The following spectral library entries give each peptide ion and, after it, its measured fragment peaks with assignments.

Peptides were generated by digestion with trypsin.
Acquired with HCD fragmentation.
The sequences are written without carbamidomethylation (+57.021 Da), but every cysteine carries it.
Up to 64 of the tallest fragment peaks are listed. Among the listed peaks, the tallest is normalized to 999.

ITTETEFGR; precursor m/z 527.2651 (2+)
120.0807 | 249 immonium F; 126.0547 | 50; 127.1923 | 99; 127.2097 | 34; 129.1018 | 172; 130.0858 | 137; 136.0754 | 189; 142.1225 | 152;
143.1183 | 36; 147.1125 | 132; 155.0811 | 32; 157.0974 | 58; 157.1328 | 60; 169.1334 | 38; 171.0767 | 31; 171.1122 | 48;
175.1058 | 52 internal TT-CO; 175.1203 | 56 y1; 185.0913 | 56 internal TT-H2O; 186.1233 | 38; 187.1437 | 354 a2; 197.1279 | 179 b2-H2O; 199.6675 | 34; 199.6846 | 36;
203.1019 | 147 internal TT; 213.0860 | 41 internal TE-H2O; 215.1384 | 298 b2; 231.0978 | 92 internal TE; 235.1066 | 115; 240.1686 | 43; 243.1324 | 61; 244.1634 | 37;
268.1649 | 65; 298.1758 | 51 b3-H2O; 300.1908 | 107; 303.4293 | 63; 357.2121 | 170; 379.2077 | 137 y3; 410.2770 | 49; 411.1932 | 65 y7-H2O++;
425.7365 | 128; 438.2710 | 50; 446.2300 | 38; 452.7104 | 240; 495.2464 | 35; 508.2491 | 115 y4; 509.3110 | 52; 533.2364 | 32;
547.3226 | 45; 609.2975 | 370 y5; 646.3162 | 35; 666.3796 | 41; 738.3394 | 306 y6; 753.4070 | 113; 781.4069 | 60; 790.4027 | 39;
792.3700 | 49; 821.3861 | 62; 839.3875 | 999 y7; 850.4597 | 52; 868.4298 | 36; 904.4153 | 51; 940.4325 | 390 y8
Conf.: 0.99

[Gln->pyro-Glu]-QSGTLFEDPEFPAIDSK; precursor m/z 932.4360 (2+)
120.0807 | 185 immonium F; 129.1019 | 88 y1-H2O; 130.0864 | 43 y1-NH3; 131.0810 | 54; 136.0757 | 55; 147.1124 | 77 y1; 169.0963 | 54 internal PA; 175.1187 | 50;
201.1225 | 61 internal ID-CO; 227.1020 | 143 internal PE; 229.1177 | 49 internal ID; 231.0974 | 39; 233.1633 | 67 internal LF-CO; 234.1443 | 168 y2; 261.1586 | 81 internal LF; 277.1175 | 99 internal FE;
301.1855 | 56; 303.4036 | 224; 311.1349 | 36; 329.1448 | 95 a4; 339.1289 | 651 b4-H2O; 340.1845 | 52; 342.1273 | 54 internal EDP; 349.1707 | 314 y3;
357.1396 | 617 b4; 360.1436 | 40; 374.1712 | 110 internal PEF; 392.1433 | 97 internal FED; 397.2069 | 161 internal PAID; 398.2026 | 53; 424.2174 | 245; 426.1979 | 44;
442.2286 | 162 a5; 452.2127 | 618 b5-H2O; 462.2544 | 89 y4; 470.2235 | 452 b5; 489.2003 | 41 internal FEDP; 502.2568 | 67 y9++; 505.2256 | 48 internal LFED; 542.2593 | 53 internal PEFPA;
544.2780 | 38; 589.2985 | 50 a6; 599.2758 | 49 b6-H2O; 612.3337 | 85 y6-H2O; 617.2922 | 213 b6; 618.2453 | 42; 630.3446 | 999 y6; 655.3484 | 77;
746.3339 | 58 b7; 765.3068 | 43; 770.3751 | 103; 777.4130 | 281 y7; 843.3577 | 35 b8-H2O; 847.4185 | 67; 906.4435 | 39; 985.5029 | 59 y9-H2O;
1003.5071 | 939 y9; 1018.3850 | 42; 1118.5326 | 332 y10; 1129.5602 | 66; 1163.6017 | 37; 1229.5709 | 70 y11-H2O; 1247.5762 | 230 y11; 1394.6472 | 244 y12
Conf.: 0.99

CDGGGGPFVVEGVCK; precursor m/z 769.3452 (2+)
120.0810 | 465 immonium F; 123.0444 | 185; 127.0392 | 541; 129.1023 | 822 y1-H2O; 130.0863 | 274 y1-NH3; 133.0430 | 326 a1; 135.0806 | 999; 136.0758 | 418;
143.1182 | 172; 145.0499 | 233; 147.1128 | 543 y1; 159.0289 | 167; 169.1333 | 262; 171.1130 | 375; 175.1190 | 453; 183.1494 | 300;
197.1280 | 384; 201.1227 | 281; 211.1436 | 186; 215.1388 | 257; 231.0495 | 293; 245.0770 | 206; 258.1449 | 221; 259.0930 | 193;
276.0643 | 338 b2; 298.1407 | 173; 300.1550 | 224; 303.4037 | 705; 307.1410 | 498 y2; 325.1454 | 227; 395.2290 | 262; 463.2331 | 424 y4;
494.3009 | 234; 592.2767 | 387 y5; 639.2721 | 166; 643.3459 | 412; 659.3455 | 174; 674.3140 | 180 y6-NH3; 691.3459 | 591 y6; 703.3187 | 316;
705.3207 | 883; 719.3328 | 195; 719.8497 | 238; 725.2824 | 870; 759.8723 | 185; 760.3631 | 221; 790.4096 | 206 y7; 822.4067 | 310;
892.4500 | 273; 935.4850 | 162; 1023.5143 | 258; 1024.4852 | 201; 1034.5411 | 345 y9; 1043.5288 | 166; 1075.5127 | 204; 1091.5656 | 230 y10;
1093.5687 | 250; 1124.5616 | 253; 1148.5699 | 218 y11; 1163.5330 | 196; 1205.5900 | 197 y12; 1227.5331 | 217; 1228.5264 | 259; 1262.6077 | 340 y13
Conf.: 0.99

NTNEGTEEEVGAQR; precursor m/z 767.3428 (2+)
129.1021 | 35; 134.0445 | 34; 143.0812 | 51; 171.0759 | 84; 175.1186 | 102 y1; 188.1027 | 192 a2; 198.0872 | 59 b2-H2O; 199.0715 | 68 b2-NH3;
216.0976 | 537 b2; 226.0818 | 70 internal NE-H2O; 231.0607 | 31; 241.0822 | 23 internal EE-H2O; 244.0924 | 148 internal NE; 249.0716 | 22; 259.0921 | 37 internal EE; 269.0885 | 47;
295.1028 | 27; 301.1148 | 40 internal NEG; 303.1768 | 105 y2; 312.1297 | 41 b3-H2O; 313.1137 | 46 b3-NH3; 329.1084 | 28; 330.1404 | 55 b3; 345.1401 | 34 internal TNE;
374.2137 | 70 y3; 402.1617 | 23 internal TNEG; 414.1605 | 23; 424.1447 | 27; 431.2363 | 535 y4; 441.1736 | 59 b4-H2O; 442.1554 | 71 b4-NH3; 459.1821 | 132 b4;
499.1760 | 28 b5-NH3; 530.3041 | 269 y5; 582.2188 | 29; 599.2480 | 26; 600.2285 | 27 b6-NH3; 641.7855 | 36; 650.7871 | 31 y12-H2O++; 659.3465 | 266 y6;
684.2988 | 32; 711.2491 | 31; 729.2710 | 23 b7-NH3; 735.8354 | 25; 740.8171 | 32; 749.3355 | 28; 749.8233 | 69; 758.3376 | 46 p-H2O++;
758.8327 | 48 p-NH3++; 770.3785 | 47 y7-H2O; 788.3891 | 386 y7; 899.4203 | 81 y8-H2O; 917.4310 | 403 y8; 1000.4728 | 31 y9-H2O; 1018.4783 | 295 y9; 1057.4912 | 137 y10-H2O;
1075.5001 | 999 y10; 1085.4712 | 23; 1186.5323 | 126 y11-H2O; 1204.5436 | 360 y11; 1300.5784 | 37 y12-H2O; 1301.5576 | 63 y12-NH3; 1318.5851 | 318 y12; 1430.6002 | 75
Conf.: 0.99

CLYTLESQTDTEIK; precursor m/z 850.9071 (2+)
120.0807 | 170; 127.1872 | 47; 129.1025 | 309 y1-H2O; 130.0866 | 106 y1-NH3; 133.0436 | 139 a1; 136.0757 | 325 immonium Y; 143.1180 | 41; 147.1129 | 209 y1;
155.1182 | 52; 157.1339 | 48; 171.1133 | 45; 175.1192 | 210; 183.1134 | 107; 185.0923 | 43; 185.1284 | 43; 200.1399 | 113;
201.1237 | 85; 210.0256 | 84; 215.1382 | 155 internal TL; 216.0989 | 85 internal SQ; 217.0823 | 74 internal ES; 229.1201 | 49; 237.1247 | 41 internal YT-CO; 242.1497 | 92;
243.1348 | 108 internal LE; 246.1272 | 999 a2; 246.1554 | 41; 249.1603 | 44; 254.1516 | 42; 260.1972 | 104 y2; 265.1194 | 86 internal YT; 274.1224 | 678 b2;
299.1719 | 83; 303.4042 | 645; 304.1611 | 177; 397.1726 | 253; 437.1866 | 310 b3; 490.2902 | 131 y4; 520.2263 | 139 b4-H2O; 538.2384 | 95 b4;
605.3185 | 50 y5; 633.3124 | 46 b5-H2O; 706.3626 | 126 y6; 818.4014 | 44; 833.4118 | 108; 834.4318 | 97 y7; 841.9011 | 98 p-H2O++; 842.4092 | 140 p-H2O++ M+1;
899.3915 | 129; 921.4553 | 360 y8; 1028.4149 | 166; 1029.4434 | 95; 1032.4874 | 86 y9-H2O; 1037.0189 | 48; 1041.4053 | 43; 1050.4934 | 439 y9;
1141.5183 | 95; 1163.5787 | 254 y10; 1171.5594 | 43; 1187.5780 | 43; 1188.5933 | 48; 1264.6266 | 395 y11; 1409.6683 | 87 y12-H2O; 1427.6970 | 295 y12
Conf.: 0.99